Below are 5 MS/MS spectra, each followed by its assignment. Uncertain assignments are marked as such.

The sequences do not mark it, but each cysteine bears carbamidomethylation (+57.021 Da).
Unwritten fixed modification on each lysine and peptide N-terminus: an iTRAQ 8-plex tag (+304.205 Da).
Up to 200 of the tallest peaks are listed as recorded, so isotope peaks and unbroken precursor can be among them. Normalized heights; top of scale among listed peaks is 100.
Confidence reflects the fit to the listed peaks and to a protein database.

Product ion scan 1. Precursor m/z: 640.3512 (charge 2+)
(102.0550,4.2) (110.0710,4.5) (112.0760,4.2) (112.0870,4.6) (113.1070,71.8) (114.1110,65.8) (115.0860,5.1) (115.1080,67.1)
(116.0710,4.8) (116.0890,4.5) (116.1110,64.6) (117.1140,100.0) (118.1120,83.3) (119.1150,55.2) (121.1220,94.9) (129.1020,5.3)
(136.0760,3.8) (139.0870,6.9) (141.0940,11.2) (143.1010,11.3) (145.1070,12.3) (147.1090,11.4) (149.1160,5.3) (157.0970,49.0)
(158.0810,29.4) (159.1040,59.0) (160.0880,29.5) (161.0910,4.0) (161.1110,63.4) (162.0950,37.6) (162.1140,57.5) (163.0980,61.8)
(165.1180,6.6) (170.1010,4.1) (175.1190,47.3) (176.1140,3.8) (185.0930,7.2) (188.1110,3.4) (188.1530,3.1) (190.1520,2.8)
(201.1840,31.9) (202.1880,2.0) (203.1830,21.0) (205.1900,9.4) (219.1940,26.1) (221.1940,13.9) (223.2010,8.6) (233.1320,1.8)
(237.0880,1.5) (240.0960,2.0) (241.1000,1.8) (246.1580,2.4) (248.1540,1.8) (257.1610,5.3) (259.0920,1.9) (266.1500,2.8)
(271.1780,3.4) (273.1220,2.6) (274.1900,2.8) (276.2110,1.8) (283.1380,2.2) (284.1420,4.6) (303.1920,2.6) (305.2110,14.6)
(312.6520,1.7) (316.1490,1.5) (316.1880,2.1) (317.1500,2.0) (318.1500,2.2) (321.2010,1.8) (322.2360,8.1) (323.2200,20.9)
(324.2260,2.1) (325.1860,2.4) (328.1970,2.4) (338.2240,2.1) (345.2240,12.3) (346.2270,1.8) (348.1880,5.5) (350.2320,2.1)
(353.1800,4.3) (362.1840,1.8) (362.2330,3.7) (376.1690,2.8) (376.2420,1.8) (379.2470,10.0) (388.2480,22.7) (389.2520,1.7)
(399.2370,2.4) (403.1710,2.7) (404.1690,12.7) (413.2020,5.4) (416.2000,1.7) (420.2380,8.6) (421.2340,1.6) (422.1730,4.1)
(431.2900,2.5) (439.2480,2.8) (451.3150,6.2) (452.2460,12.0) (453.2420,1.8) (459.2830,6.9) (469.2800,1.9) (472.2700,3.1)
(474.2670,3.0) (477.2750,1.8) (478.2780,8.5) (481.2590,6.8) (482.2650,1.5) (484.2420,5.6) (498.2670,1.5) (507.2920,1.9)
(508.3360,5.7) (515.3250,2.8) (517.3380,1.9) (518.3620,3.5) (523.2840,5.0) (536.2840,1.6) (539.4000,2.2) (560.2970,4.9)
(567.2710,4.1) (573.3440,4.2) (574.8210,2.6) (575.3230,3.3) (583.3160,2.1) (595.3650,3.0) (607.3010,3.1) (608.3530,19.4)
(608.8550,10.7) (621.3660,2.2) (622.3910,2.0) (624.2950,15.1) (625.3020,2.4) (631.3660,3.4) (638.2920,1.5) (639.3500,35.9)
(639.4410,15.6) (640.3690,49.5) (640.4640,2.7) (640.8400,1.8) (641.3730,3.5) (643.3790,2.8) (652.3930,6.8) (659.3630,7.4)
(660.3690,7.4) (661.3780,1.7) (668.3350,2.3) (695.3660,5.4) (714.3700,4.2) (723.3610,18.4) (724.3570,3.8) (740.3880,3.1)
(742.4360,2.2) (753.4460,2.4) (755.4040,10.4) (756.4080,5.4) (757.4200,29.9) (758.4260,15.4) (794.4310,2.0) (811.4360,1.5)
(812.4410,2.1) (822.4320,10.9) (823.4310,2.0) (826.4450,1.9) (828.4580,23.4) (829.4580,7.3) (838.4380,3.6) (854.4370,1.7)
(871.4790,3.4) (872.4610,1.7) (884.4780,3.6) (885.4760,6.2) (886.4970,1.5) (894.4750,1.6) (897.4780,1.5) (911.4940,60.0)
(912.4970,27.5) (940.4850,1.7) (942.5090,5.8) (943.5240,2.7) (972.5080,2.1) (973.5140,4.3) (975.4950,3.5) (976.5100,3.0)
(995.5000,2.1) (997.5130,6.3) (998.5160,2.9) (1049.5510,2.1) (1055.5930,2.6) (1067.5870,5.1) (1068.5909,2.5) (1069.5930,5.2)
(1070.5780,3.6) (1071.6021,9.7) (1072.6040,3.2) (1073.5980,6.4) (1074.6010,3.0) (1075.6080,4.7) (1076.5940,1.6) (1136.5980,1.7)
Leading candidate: M[Oxidation]APSVEAVR
ID confidence: 0.90
Calculated monoisotopic mass: 1278.6909 Da
Matched intensity: 39%
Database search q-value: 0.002
Protein match: oligopeptidase A (PTTT1_LOCUS2344, A0A8J9RZ95)
Position in protein: 316-324
Assigned peaks: 117.1140 -> reporter | 121.1220 -> reporter | 118.1120 -> reporter | 113.1070 -> reporter | 115.1080 -> reporter | 114.1110 -> reporter | 116.1110 -> reporter | 119.1150 -> reporter | 175.1190 -> y1 | 757.4200 -> y7 | 828.4580 -> y8 | 608.3530 -> precursor-CH4SO 2+ | 758.4260 -> y7 isotope | 305.2110 -> tag ion | 345.2240 -> y3 | 452.2460 -> b1 | 608.8550 -> precursor-CH4SO 2+ isotope | 660.3690 -> y6 | 829.4580 -> y8 isotope | 257.1610 -> y2-NH3 | 523.2840 -> b2 | 112.0870 -> imm R-NH3 | 102.0550 -> imm E | 871.4790 -> b6-CH4SO | 740.3880 -> y7-NH3 | 474.2670 -> y4 | 274.1900 -> y2 | 328.1970 -> y3-NH3 | 742.4360 -> b5-CH4SO | 346.2270 -> y3 isotope | 661.3780 -> y6 isotope | 811.4360 -> y8-NH3

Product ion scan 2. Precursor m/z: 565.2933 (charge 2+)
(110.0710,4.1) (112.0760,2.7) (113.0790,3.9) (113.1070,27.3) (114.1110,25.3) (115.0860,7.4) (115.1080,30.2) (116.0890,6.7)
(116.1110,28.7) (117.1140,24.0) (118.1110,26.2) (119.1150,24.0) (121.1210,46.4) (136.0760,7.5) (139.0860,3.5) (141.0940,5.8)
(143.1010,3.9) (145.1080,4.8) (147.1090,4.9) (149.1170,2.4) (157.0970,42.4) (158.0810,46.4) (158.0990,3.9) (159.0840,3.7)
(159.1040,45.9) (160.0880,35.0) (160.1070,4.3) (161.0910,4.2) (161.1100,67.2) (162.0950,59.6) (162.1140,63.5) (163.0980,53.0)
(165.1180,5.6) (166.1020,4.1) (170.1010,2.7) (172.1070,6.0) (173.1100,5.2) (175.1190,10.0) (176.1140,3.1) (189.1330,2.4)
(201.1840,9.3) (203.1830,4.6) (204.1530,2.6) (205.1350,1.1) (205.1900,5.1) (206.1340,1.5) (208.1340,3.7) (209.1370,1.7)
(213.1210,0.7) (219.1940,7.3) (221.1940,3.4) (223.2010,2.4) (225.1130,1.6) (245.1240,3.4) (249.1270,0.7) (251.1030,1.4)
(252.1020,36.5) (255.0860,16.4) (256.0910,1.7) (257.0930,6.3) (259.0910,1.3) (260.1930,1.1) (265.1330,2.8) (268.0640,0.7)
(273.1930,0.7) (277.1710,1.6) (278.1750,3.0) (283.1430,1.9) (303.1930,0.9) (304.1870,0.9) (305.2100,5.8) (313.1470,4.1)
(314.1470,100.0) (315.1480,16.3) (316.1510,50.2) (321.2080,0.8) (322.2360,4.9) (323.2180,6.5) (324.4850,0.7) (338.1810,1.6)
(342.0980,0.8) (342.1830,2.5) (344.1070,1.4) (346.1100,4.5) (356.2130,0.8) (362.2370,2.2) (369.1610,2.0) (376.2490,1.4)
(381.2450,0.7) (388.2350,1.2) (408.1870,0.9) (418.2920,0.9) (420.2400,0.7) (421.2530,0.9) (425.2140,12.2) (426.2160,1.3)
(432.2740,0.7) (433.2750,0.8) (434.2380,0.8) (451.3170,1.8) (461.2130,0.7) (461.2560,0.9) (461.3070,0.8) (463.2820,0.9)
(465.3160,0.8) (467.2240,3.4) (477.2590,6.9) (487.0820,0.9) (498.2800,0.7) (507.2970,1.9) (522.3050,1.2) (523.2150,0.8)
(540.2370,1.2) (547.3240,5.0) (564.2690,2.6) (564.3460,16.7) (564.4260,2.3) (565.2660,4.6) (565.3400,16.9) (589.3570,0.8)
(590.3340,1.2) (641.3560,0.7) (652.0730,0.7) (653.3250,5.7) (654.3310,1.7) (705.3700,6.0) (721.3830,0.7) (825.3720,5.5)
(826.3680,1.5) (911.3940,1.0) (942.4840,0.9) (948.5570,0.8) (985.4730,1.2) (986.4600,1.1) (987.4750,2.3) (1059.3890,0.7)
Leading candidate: GDLDYSR
ID confidence: 0.65
Assigned peaks: 121.1210 -> reporter | 115.1080 -> reporter | 116.1110 -> reporter | 113.1070 -> reporter | 118.1110 -> reporter | 114.1110 -> reporter | 117.1140 -> reporter | 119.1150 -> reporter | 425.2140 -> y3 | 175.1190 -> y1 | 136.0760 -> imm Y | 477.2590 -> b2 | 705.3700 -> b4 | 305.2100 -> tag ion | 653.3250 -> y5 | 245.1240 -> y2-NH3 | 362.2370 -> b1 | 654.3310 -> y5 isotope | 426.2160 -> y3 isotope | 540.2370 -> y4 | 408.1870 -> y3-NH3 | 523.2150 -> y4-NH3

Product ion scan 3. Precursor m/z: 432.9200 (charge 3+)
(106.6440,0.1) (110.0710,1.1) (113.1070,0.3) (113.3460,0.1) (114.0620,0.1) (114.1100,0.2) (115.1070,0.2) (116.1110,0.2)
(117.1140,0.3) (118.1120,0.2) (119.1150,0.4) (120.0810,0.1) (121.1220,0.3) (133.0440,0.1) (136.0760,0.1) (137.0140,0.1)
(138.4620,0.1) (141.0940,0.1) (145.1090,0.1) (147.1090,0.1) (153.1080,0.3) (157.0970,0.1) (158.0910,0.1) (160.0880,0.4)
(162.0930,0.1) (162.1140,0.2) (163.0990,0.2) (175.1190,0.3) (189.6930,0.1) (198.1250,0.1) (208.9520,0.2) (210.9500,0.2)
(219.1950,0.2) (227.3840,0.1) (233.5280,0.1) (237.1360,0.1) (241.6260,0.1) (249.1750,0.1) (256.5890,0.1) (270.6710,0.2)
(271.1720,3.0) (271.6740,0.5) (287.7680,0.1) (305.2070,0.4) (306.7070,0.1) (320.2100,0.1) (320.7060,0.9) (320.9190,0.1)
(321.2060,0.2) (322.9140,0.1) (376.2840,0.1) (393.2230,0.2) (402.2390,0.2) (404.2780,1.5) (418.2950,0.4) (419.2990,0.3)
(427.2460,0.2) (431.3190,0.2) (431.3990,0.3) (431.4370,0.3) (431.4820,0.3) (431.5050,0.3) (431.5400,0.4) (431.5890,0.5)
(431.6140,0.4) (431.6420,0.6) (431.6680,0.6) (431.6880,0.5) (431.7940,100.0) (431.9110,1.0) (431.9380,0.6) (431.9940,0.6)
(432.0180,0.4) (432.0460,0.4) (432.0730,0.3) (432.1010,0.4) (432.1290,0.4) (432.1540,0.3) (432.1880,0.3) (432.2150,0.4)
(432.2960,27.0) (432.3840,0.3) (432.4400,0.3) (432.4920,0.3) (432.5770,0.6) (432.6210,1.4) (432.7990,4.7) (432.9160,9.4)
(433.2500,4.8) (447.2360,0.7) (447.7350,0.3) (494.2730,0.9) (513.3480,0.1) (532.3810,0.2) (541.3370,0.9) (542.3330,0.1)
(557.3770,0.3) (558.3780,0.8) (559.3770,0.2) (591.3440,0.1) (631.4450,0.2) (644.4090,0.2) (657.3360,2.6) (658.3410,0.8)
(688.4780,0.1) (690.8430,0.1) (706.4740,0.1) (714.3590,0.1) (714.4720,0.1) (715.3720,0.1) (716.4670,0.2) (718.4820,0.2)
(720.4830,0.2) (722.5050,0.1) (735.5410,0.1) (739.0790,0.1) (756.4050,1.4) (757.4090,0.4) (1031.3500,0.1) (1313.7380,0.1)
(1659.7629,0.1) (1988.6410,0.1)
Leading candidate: VHVYTFAR
ID confidence: 0.85
Calculated monoisotopic mass: 1295.7293 Da
Matched intensity: 18%
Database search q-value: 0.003
Protein match: tRNA (guanine(37)-N(1))-methyltransferase 2 (PHATRDRAFT_47967, B7G5J1)
Position in protein: 518-525
Assigned peaks: 432.9160 -> precursor 3+ | 433.2500 -> precursor 3+ isotope | 271.1720 -> b2 2+ | 657.3360 -> y5 | 404.2780 -> b1 | 756.4050 -> y6 | 110.0710 -> imm H | 320.7060 -> b3 2+ | 541.3370 -> b2 | 494.2730 -> y4 | 658.3410 -> y5 isotope | 447.2360 -> y7 2+ | 271.6740 -> b2 2+ isotope | 757.4090 -> y6 isotope | 119.1150 -> reporter | 117.1140 -> reporter | 447.7350 -> y7 2+ isotope | 175.1190 -> y1 | 113.1070 -> reporter | 121.1220 -> reporter | 114.1100 -> reporter | 427.2460 -> precursor-NH3 3+ | 402.2390 -> b4 2+ | 118.1120 -> reporter | 321.2060 -> b3 2+ isotope | 115.1070 -> reporter | 393.2230 -> y3 | 116.1110 -> reporter | 158.0910 -> y1-NH3 | 376.2840 -> a1 | 237.1360 -> HV internal | 513.3480 -> a2 | 136.0760 -> imm Y

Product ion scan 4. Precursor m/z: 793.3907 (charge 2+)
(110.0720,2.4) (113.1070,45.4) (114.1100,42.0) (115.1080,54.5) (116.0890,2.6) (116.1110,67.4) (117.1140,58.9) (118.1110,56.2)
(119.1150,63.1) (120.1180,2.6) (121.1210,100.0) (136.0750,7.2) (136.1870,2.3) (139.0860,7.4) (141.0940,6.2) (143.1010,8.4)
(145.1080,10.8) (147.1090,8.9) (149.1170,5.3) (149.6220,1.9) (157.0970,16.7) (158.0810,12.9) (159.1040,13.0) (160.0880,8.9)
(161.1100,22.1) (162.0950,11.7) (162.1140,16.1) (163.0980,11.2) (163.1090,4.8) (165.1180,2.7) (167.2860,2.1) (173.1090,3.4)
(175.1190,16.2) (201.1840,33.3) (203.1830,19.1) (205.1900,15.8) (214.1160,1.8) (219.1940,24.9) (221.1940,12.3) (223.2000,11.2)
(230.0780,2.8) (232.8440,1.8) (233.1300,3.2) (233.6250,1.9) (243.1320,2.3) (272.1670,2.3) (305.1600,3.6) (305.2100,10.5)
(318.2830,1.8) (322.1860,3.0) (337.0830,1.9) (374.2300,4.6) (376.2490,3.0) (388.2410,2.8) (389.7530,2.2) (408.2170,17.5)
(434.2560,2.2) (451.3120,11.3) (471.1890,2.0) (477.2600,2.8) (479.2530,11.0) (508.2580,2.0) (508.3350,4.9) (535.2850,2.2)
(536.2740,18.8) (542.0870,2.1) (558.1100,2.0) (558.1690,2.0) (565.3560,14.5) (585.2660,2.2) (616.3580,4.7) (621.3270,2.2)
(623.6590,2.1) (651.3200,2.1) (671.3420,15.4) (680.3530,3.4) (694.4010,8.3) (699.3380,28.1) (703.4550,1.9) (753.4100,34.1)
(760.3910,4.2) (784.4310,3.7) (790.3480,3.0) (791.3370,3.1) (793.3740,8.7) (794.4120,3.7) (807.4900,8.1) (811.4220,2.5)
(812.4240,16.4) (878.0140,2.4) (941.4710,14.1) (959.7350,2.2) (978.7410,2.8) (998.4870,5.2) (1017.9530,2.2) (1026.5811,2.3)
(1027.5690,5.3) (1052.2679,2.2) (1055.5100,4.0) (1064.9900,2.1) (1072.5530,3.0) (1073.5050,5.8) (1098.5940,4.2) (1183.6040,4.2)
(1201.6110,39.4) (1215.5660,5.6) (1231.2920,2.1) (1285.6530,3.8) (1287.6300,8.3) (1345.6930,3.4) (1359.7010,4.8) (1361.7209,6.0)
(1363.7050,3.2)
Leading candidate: unidentified

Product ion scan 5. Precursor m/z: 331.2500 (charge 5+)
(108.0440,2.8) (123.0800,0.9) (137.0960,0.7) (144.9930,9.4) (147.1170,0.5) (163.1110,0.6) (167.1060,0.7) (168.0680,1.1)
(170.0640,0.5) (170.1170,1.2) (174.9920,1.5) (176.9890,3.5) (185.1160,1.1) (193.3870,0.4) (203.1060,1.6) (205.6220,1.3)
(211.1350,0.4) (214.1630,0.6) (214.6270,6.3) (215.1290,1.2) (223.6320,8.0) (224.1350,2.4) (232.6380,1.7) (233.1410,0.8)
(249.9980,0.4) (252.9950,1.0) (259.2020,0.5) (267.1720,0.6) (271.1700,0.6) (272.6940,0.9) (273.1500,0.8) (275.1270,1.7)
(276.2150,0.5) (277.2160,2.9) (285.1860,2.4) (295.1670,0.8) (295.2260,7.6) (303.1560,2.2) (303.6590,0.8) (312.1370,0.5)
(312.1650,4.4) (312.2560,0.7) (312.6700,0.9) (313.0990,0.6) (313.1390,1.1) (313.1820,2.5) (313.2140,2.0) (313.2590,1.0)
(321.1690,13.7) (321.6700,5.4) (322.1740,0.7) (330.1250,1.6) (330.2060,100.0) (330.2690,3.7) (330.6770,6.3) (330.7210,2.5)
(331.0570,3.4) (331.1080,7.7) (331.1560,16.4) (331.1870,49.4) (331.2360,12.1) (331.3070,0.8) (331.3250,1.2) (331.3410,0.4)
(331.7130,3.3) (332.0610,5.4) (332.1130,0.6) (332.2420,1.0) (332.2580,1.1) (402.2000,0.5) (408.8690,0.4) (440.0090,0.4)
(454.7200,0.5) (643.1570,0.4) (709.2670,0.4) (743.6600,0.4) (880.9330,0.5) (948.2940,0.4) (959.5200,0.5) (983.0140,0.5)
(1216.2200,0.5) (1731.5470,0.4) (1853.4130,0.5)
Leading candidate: no confident match

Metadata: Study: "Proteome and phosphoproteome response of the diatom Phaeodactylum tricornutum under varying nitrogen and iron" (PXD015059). This sample is of Phaeodactylum tricornutum origin. Digestion enzyme: trypsin. MS instrument: LTQ Orbitrap Velos.